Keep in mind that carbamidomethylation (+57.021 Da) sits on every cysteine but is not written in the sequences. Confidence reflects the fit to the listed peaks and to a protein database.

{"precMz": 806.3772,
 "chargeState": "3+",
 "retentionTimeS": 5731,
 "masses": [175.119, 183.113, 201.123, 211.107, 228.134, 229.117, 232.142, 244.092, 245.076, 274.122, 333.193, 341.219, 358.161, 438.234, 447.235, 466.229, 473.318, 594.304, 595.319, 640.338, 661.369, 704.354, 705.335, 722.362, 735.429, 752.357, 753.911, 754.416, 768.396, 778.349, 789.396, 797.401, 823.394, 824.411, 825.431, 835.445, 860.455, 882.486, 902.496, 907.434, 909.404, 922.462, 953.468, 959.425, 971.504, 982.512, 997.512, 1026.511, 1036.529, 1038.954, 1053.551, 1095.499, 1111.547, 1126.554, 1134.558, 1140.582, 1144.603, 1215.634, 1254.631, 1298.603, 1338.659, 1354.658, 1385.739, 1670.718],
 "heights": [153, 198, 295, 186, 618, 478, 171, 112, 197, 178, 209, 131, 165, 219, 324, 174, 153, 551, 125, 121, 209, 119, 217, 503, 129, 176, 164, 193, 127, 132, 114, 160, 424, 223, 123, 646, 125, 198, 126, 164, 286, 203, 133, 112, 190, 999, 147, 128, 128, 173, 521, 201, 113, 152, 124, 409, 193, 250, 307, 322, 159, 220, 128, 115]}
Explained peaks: 175.119: y1 +R, 232.142: y2 +G, 473.318: y4 +LK, 882.486: y7 +FFD, 997.512: y8 +D, 1126.554: y9 +E, 1298.603: y11 +GD, 778.349: y13^2 +EQ, 1670.718: y14 +D, 909.404: y15^2 +F, 1038.954: y17^2 +CV, 1095.499: y18^2 +L, 228.134: b2 +VQ, 341.219: b3 +L, 211.107: b2-NH3
Peptide: VQLCVFDEQGDEDFFDLKGR
P(correct): 99%
Monoisotopic mass: 2416.1005 Da; Error: +3.8 ppm; Bonds covered: 12 of 19; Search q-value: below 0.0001; From protein: Protein diaphanous homolog 1 (Diaph1, O08808); Neutral mass: 2416.110 Da

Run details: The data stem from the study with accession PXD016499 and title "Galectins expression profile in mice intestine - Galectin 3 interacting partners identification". Sample from Mus musculus. The sample: strain: C57BL/6; material: jejunum enterocytes. Enzyme used for proteolysis: trypsin. Fragmentation by HCD.